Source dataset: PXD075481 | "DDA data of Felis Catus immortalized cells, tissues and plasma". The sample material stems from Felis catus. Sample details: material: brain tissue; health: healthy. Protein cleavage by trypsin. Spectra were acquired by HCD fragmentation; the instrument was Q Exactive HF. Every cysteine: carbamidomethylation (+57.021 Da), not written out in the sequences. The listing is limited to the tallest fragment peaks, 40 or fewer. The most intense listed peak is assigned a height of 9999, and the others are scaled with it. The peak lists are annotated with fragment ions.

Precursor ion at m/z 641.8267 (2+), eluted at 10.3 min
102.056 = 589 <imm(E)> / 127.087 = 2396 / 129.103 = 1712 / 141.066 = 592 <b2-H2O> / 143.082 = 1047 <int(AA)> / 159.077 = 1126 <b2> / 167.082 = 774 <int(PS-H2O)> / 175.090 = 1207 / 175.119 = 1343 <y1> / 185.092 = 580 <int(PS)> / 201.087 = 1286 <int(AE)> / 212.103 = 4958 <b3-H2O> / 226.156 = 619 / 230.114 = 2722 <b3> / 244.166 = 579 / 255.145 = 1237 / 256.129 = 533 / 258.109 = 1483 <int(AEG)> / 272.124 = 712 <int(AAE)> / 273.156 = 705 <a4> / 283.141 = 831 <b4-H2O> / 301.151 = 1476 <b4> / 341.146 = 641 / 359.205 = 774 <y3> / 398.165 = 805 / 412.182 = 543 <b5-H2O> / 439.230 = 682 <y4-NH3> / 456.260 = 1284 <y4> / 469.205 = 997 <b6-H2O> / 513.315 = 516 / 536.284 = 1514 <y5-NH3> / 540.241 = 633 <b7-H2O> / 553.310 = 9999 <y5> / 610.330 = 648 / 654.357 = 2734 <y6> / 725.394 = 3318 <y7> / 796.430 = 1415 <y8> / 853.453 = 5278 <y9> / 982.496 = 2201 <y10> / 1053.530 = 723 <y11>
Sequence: ASAAEGAATPPPSR
Certainty: 0.99
Mass error: +5.9 ppm; Matched intensity: 83%; Backbone bonds with an ion: 11 of 13; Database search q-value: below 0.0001; From protein: BTB domain-containing protein (KBTBD11, A0ABI7VX12); Protein's organism: Felis catus; Precursor neutral mass: 1281.639 Da